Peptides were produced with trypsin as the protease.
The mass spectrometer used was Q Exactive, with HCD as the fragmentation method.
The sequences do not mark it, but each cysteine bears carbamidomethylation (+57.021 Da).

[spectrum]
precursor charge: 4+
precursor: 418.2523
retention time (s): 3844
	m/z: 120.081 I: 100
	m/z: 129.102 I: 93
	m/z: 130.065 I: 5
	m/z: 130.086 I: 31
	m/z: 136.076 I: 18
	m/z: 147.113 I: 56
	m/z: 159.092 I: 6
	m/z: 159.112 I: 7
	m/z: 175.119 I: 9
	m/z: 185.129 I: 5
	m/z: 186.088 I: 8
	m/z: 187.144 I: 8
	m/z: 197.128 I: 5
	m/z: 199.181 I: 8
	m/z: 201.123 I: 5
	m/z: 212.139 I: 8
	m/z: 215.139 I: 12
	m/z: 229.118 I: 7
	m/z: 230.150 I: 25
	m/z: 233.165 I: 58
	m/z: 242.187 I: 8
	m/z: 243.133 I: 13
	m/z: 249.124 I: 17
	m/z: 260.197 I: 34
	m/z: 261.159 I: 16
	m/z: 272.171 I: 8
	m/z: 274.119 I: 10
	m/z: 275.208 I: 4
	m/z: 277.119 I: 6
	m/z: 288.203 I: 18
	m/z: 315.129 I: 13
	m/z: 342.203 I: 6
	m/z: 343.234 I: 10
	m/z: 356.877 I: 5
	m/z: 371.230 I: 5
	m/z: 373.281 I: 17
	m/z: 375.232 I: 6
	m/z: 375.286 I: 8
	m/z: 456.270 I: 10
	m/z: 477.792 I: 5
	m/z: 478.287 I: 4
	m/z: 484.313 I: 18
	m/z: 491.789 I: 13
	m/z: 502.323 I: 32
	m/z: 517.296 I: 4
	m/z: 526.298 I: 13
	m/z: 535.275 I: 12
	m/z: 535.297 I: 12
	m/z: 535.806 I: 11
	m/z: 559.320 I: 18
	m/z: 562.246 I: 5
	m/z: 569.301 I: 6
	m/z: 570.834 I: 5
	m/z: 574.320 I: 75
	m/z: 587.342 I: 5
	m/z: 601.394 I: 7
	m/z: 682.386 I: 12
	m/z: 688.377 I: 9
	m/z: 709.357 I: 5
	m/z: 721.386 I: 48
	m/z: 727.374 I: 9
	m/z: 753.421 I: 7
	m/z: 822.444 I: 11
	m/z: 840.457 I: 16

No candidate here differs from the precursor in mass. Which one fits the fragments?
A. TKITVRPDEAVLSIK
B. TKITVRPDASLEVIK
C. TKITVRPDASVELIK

C
For the b and y ions, the match counts are 5 for A, 8 for B and 10 for C.

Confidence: almost certain, 99%
Annotated peaks: [(147.113, "y1"), (260.197, "y2"), (373.281, "y3"), (187.144, "y3 2+"), (502.323, "y4"), (601.394, "y5"), (230.150, "b2"), (343.234, "b3"), (456.270, "b8 2+"), (491.789, "b9 2+"), (129.102, "y1-H2O"), (130.086, "y1-NH3"), (242.187, "y2-H2O"), (484.313, "y4-H2O"), (371.230, "y7-H2O 2+"), (212.139, "b2-H2O"), (526.298, "b10-H2O 2+"), (342.203, "internal VEL")]